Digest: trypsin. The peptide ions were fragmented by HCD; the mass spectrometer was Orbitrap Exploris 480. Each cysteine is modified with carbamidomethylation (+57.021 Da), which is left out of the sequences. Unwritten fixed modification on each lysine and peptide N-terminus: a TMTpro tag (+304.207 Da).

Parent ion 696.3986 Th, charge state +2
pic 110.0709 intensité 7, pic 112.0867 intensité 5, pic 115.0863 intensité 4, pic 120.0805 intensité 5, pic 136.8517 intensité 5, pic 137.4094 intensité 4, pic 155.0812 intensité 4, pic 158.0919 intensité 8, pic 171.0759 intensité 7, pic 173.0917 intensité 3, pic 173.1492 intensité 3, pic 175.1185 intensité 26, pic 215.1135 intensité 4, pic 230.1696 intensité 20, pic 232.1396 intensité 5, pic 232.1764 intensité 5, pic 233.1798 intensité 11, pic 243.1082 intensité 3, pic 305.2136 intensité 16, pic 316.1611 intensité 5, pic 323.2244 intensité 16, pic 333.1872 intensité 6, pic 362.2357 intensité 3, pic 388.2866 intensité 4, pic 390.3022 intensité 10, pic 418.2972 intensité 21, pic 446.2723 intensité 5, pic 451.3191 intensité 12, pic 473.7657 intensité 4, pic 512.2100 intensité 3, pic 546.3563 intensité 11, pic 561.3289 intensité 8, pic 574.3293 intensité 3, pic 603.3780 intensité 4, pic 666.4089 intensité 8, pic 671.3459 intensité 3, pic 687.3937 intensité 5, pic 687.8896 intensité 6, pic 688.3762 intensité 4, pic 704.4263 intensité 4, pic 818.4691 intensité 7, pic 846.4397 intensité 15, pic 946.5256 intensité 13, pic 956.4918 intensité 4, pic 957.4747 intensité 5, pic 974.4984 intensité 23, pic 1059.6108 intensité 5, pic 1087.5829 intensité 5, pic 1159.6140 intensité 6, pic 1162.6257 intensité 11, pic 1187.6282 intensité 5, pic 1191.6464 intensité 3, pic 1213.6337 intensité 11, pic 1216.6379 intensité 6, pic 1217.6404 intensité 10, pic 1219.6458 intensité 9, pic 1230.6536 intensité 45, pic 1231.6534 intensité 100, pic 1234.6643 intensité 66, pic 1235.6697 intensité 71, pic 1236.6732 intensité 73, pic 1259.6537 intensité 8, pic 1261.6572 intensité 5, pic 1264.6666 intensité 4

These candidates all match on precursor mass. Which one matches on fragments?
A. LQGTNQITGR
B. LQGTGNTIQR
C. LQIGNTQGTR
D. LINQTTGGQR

Option A.

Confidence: secure, 99%
Labelled peaks: {"imm(R-17)": 112.09, "y1-17": 158.09, "y1": 175.12, "y2-17": 215.11, "y2": 232.14, "intact tag": 305.21, "y3-17": 316.16, "y3": 333.19, "a1": 390.30, "b1": 418.30, "y4": 446.27, "b2": 546.36, "y5": 574.33, "b3": 603.38, "y6-17": 671.35, "prec-18^2+": 687.39, "prec-17^2+": 687.89, "y6": 688.38, "b4": 704.43, "b5": 818.47, "y8": 846.44, "b6": 946.53, "y9-18": 956.49, "y9-17": 957.47, "y9": 974.50, "b7": 1059.61}